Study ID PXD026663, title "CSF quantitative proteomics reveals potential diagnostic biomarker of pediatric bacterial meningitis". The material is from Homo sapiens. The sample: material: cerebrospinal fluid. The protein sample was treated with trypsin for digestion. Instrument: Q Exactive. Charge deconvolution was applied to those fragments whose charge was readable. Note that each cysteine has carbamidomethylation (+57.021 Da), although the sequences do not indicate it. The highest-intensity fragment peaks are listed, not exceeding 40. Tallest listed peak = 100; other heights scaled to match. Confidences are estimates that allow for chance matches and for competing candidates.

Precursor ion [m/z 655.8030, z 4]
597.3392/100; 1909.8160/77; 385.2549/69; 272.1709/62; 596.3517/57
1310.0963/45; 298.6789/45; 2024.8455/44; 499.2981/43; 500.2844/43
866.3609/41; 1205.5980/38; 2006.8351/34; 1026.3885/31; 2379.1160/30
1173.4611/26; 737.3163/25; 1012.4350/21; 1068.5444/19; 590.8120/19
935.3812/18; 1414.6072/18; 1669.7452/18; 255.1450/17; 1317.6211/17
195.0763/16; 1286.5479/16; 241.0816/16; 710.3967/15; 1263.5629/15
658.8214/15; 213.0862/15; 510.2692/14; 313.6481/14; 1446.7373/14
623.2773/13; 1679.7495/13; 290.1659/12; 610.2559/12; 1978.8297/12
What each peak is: none made
First choice: not identified
Observed mass: 2619.183 Da